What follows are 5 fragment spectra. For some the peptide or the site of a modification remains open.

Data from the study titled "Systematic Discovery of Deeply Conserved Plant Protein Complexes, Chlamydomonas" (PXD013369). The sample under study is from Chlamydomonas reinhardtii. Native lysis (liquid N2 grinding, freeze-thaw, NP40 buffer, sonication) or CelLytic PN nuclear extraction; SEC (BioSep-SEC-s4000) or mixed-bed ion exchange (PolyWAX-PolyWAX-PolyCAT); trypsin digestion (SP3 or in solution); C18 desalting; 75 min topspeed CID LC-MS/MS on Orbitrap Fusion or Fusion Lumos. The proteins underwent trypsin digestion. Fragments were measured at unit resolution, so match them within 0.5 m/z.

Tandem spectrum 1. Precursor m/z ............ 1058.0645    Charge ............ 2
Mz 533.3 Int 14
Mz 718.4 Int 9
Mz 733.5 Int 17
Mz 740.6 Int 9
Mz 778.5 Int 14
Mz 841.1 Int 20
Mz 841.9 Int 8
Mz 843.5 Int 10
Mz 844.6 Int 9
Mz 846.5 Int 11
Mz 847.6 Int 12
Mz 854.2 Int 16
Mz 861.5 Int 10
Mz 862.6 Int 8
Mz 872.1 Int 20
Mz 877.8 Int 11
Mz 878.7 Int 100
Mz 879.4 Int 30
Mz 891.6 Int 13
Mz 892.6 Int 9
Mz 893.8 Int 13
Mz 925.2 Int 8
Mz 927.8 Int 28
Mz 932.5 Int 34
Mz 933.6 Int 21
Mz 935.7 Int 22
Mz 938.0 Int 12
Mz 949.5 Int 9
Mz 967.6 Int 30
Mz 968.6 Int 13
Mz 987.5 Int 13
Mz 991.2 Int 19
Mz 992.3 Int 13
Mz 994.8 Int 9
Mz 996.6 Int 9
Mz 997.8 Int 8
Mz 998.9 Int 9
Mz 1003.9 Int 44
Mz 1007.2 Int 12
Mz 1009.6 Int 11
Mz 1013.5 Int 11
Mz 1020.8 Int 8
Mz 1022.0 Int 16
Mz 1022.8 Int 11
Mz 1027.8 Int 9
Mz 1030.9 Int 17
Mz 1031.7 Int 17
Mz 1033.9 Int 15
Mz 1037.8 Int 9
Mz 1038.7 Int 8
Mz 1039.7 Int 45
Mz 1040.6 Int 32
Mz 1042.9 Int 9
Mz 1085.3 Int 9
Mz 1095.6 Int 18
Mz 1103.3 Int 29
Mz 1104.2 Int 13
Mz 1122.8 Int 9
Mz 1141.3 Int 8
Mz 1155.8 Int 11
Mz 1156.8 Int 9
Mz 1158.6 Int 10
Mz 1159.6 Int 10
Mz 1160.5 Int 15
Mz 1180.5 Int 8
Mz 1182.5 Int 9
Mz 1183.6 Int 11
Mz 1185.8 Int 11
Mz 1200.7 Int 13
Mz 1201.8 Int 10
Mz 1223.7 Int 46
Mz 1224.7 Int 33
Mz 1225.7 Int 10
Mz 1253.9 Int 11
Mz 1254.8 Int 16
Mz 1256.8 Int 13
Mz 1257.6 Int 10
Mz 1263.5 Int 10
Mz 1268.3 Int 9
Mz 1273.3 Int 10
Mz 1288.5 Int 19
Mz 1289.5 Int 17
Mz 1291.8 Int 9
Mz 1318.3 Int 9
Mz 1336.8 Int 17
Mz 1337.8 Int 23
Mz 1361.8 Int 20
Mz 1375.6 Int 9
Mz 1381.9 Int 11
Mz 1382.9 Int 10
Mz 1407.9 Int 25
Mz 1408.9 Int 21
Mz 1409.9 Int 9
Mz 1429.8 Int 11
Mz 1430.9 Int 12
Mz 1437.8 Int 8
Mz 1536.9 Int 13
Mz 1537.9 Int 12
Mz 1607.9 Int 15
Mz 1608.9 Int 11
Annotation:
- 533.3: y5
- 733.5: y7 +AE
- 861.5: y8 +Q
- 932.5: y9 +A
- 1223.7: y11 +YK
- 1336.8: y12 +I
- 1407.9: y13 +A
- 1536.9: y14 +E
- 1607.9: y15 +A
- 854.2: y16(2+) +V
- 927.8: y17(2+) +F
- 778.5: b7
- 891.6: b8 +I
- 1253.9: b11 +YKA
- 1381.9: b12 +Q
- 843.5: y8-18
- 892.6: b8 iso1
- 933.6: y9 iso1
- 1224.7: y11 iso1
- 1382.9: b12 iso1
- 1408.9: y13 iso1
- 1537.9: y14 iso1
- 1608.9: y15 iso1
Proposed sequence: FLFVAEAIYKAQAETGEVK isolated at M+1 (prob. 99%)
Molecular formula: C99H152N22O29
Taxon: Chlamydomonas reinhardtii
Residues the ladder does not order: F1-L2, Y9-K10, A13-E14, T15-K19

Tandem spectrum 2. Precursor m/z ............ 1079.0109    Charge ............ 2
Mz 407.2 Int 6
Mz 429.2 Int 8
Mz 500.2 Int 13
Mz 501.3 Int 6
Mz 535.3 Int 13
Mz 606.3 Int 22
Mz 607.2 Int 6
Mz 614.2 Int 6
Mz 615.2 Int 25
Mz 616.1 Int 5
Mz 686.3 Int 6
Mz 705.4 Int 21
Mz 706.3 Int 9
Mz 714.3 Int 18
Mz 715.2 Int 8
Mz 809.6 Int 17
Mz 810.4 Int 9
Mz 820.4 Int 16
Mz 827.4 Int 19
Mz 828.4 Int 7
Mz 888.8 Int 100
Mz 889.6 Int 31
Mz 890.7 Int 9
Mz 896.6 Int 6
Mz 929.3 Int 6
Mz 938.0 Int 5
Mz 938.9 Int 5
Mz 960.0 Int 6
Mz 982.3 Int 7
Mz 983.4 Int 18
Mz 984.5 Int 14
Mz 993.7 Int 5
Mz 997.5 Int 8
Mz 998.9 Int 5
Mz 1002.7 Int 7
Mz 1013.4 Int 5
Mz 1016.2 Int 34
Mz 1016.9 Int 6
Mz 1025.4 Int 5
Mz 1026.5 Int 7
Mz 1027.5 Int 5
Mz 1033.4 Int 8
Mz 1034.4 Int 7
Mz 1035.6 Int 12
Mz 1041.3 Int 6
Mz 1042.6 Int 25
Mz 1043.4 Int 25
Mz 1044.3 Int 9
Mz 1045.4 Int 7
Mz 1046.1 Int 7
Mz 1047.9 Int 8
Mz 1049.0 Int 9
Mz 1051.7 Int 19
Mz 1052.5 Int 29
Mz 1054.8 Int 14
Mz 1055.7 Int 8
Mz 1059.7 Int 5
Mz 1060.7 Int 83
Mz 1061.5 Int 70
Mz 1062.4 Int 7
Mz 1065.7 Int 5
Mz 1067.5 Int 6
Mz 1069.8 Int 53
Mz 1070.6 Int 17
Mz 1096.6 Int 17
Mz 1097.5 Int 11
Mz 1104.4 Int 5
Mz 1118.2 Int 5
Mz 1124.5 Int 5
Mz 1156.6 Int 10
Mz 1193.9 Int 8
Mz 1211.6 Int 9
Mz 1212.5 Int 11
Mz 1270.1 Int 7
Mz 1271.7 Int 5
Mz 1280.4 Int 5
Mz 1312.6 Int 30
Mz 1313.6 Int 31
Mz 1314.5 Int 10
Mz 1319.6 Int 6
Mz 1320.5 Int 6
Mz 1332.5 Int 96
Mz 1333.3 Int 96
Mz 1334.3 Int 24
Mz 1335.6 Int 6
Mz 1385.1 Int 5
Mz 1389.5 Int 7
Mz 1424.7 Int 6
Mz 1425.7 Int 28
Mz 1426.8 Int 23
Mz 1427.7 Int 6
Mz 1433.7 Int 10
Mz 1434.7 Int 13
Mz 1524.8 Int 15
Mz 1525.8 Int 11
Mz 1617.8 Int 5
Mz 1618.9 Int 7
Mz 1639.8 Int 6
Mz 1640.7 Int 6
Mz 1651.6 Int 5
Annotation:
- 535.3: y5
- 606.3: y6 +A
- 705.4: y7 +V
- 820.4: y8 +D
- 983.4: y9 +Y
- 1096.6: y10 +L
- 1211.6: y11 +D
- 1312.6: y12 +T
- 1425.7: y13 +I
- 1524.8: y14 +V
- 1639.8: y15 +D
- 1060.7: b10
- 429.2: b4-17
- 500.2: b5-17
- 614.2: b6-18
- 615.2: b6-17
- 714.3: b7-17
- 827.4: b8-17
- 1042.6: b10-18
- 1043.4: b10-17
- 1156.6: b11-17
- 1319.6: b12-17
- 1433.7: b13-18
- 1434.7: b13-17
- 1069.8: parent-18(2+)
- 501.3: b5-17 iso1
- 607.2: y6 iso1
- 616.1: b6-17 iso1
- 706.3: y7 iso1
- 715.2: b7-17 iso1
- 828.4: b8-17 iso1
- 1044.3: b10-17 iso1
- 1061.5: b10 iso1
- 1097.5: y10 iso1
- 1313.6: y12 iso1
- 1320.5: b12-17 iso1
- 1426.8: y13 iso1
- 1525.8: y14 iso1
- 1640.7: y15 iso1
Proposed sequence: QPYGADVITDLYDVAGTSDR isolated at M+1 (prob. 98%)
Molecular formula: C93H142N24O35
Taxon: Chlamydomonas reinhardtii
Residues the ladder does not order: Q1-A5, G16-R20

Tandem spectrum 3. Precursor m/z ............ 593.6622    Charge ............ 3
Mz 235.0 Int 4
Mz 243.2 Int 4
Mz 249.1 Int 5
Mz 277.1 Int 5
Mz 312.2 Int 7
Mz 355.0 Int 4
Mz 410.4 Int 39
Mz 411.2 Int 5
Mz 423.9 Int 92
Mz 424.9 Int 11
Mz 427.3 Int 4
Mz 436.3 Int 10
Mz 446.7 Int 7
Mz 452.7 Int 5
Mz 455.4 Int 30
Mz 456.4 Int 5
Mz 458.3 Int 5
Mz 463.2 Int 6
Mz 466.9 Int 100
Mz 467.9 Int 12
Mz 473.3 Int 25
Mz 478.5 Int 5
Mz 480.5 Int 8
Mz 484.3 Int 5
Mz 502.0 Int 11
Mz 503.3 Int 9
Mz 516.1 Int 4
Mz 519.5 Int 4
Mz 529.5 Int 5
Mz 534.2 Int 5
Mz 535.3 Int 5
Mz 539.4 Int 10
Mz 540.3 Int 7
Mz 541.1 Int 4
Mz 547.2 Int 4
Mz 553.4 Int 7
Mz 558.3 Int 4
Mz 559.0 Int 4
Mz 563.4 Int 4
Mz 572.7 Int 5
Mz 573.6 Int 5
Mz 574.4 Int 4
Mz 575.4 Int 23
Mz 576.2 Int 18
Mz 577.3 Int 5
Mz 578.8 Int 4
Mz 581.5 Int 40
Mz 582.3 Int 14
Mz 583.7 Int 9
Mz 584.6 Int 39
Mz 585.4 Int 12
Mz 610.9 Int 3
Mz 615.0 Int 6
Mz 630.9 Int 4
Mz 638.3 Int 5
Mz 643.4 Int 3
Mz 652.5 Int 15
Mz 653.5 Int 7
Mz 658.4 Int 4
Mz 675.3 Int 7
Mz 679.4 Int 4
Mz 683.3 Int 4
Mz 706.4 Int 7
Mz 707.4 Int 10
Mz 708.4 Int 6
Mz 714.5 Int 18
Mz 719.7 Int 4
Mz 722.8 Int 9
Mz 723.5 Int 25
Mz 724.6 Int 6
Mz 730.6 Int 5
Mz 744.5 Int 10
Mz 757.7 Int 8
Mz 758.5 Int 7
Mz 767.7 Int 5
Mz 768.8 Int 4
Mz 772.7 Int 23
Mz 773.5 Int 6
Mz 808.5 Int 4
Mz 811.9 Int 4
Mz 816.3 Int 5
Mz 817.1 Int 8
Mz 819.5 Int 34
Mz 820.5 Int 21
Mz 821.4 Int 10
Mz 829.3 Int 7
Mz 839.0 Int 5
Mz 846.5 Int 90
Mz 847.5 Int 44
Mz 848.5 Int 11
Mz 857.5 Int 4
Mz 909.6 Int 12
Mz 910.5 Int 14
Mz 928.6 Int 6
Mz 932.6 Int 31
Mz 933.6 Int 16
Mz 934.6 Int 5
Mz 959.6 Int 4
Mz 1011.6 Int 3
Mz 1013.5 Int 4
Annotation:
- 846.5: y8
- 423.9: y8(2+)
- 959.6: y9 +L
- 706.4: b6
- 819.5: b7 +L
- 410.4: b7(2+)
- 932.6: b8 +L
- 466.9: b8(2+)
- 473.3: b4-17
- 820.5: b7 iso1
- 847.5: y8 iso1
- 933.6: b8 iso1
Proposed sequence: RYAVSELLPDSTTVVK isolated at M+1 (prob. 99%)
Molecular formula: C79H132N20O26
Taxon: Chlamydomonas reinhardtii
Residues the ladder does not order: R1-E6, P9-K16

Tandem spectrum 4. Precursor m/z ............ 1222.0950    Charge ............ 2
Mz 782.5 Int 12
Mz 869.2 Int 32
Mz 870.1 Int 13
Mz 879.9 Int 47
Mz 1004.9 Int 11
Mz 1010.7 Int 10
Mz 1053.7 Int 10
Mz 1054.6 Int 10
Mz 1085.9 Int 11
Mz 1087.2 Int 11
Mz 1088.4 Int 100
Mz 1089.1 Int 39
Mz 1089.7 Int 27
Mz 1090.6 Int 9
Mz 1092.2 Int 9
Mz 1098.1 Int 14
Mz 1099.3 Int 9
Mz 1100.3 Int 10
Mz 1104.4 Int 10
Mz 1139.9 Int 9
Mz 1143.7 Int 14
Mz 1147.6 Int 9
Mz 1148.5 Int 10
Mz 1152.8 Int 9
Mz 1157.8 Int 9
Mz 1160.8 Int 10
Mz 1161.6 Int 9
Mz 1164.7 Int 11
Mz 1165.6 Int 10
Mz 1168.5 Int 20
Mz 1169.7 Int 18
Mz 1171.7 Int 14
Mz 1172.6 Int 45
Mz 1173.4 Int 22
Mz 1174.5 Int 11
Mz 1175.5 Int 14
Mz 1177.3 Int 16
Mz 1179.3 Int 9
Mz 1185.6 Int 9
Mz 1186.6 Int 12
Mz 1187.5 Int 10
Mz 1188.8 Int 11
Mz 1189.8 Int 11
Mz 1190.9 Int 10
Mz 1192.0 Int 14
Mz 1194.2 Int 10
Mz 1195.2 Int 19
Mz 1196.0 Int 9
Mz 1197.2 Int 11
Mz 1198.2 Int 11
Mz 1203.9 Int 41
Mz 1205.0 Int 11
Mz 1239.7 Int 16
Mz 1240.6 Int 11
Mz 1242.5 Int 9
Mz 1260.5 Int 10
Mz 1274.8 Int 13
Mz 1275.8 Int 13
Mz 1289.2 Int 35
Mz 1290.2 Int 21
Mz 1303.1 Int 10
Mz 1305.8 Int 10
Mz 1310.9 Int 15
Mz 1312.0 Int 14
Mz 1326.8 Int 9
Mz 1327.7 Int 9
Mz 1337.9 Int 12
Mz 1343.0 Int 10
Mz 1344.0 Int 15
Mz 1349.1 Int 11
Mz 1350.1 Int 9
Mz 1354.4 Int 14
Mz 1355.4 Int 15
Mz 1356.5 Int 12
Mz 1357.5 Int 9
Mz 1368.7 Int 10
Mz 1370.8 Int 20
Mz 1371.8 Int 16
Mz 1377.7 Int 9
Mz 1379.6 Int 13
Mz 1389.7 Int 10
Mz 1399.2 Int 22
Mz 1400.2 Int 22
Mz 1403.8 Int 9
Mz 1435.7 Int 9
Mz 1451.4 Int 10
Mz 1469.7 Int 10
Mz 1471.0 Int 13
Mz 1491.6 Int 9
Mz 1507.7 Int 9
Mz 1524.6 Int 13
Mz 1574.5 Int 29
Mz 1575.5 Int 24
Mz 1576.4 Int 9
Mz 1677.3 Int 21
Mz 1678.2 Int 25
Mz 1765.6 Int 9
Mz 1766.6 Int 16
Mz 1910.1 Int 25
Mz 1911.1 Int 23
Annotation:
- 782.5: y6
- 1053.7: y9 +GDV
- 1168.5: y10 +D
- 1239.7: y11 +A
- 1370.8: y12 +M
- 1469.7: y13 +V
- 1910.1: y17
- 1203.9: b10
- 1274.8: b11 +A
- 1389.7: b12 +D
- 1054.6: b9-18
- 1185.6: b10-18
- 1186.6: b10-17
- 1169.7: y10 iso1
- 1187.5: b10-17 iso1
- 1205.0: b10 iso1
- 1240.6: y11 iso1
- 1275.8: b11 iso1
- 1911.1: y17 iso1
Proposed sequence: FAWQPLTEVMADGDVFSYPIR isolated at M+1 (prob. 80%) / something unlisted (prob. 20%)

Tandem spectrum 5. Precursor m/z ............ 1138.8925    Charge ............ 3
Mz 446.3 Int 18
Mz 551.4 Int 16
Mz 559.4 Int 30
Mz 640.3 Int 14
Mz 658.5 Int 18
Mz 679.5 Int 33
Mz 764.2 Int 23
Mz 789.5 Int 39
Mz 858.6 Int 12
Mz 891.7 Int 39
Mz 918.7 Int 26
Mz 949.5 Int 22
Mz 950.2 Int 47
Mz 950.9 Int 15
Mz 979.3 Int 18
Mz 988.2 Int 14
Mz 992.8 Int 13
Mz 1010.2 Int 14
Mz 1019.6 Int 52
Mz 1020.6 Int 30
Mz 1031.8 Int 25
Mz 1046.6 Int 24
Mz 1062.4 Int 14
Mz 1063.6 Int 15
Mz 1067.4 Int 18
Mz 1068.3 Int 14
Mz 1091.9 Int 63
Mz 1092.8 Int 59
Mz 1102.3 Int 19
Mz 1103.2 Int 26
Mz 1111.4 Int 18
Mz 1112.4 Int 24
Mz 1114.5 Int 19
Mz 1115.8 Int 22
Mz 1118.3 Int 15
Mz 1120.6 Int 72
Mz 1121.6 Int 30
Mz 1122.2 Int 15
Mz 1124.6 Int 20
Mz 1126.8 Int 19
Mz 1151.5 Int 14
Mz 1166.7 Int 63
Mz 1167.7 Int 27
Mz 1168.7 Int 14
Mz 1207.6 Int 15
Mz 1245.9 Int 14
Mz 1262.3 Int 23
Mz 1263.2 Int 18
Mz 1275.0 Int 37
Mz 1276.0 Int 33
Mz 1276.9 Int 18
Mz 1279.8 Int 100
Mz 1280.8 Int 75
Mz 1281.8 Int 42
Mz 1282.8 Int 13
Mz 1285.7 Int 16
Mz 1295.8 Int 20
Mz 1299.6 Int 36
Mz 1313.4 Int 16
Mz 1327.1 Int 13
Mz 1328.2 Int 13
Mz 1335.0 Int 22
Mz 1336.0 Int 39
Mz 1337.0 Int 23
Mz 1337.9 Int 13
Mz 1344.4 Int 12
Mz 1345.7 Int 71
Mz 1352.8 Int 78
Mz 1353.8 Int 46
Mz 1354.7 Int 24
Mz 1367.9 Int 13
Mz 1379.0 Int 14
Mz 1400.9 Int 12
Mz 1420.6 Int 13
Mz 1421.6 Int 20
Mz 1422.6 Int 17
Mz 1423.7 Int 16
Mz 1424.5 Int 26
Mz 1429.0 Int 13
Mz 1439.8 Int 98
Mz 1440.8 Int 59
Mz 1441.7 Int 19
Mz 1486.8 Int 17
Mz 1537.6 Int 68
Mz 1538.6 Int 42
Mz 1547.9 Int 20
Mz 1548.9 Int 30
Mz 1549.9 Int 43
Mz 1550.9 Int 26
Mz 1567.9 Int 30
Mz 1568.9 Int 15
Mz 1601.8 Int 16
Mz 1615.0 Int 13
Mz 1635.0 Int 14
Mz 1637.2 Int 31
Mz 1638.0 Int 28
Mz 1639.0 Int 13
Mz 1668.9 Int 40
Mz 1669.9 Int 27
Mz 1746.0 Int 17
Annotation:
- 446.3: y4
- 559.4: y5 +I
- 658.5: y6 +V
- 789.5: y7 +M
- 918.7: y8 +E
- 1019.6: y9 +T
- 1166.7: y10 +F
- 1295.8: y11 +E
- 1352.8: y12 +G
- 1439.8: y13 +S
- 1567.9: y14 +Q
- 1668.9: y15 +T
- 1262.3: y23(2+)
- 1537.6: y29(2+)
- 891.7: b9
- 992.8: b10 +T
- 1615.0: b16
- 1746.0: b17 +M
- 988.2: b19(2+) +TQ
- 1031.8: b20(2+) +S
- 1124.6: b22(2+) +GE
- 1313.4: b25(2+) +FTE
- 1379.0: b26(2+) +M
- 979.3: b19-18(2+)
- 1115.8: b22-18(2+)
- 1020.6: y9 iso1
- 1167.7: y10 iso1
- 1353.8: y12 iso1
- 1440.8: y13 iso1
- 1568.9: y14 iso1
- 1669.9: y15 iso1
Proposed sequence: LVKPGGLLITC[+57.0215]SC[+57.0215]SGAMTQSGEFTEMVIEAAR isolated at M+1 (prob. 98%)
Molecular formula: C144H241N39O48S4
Taxon: Chlamydomonas reinhardtii
Residues the ladder does not order: L1-K3, P4-I9, C11-A16, E29-R32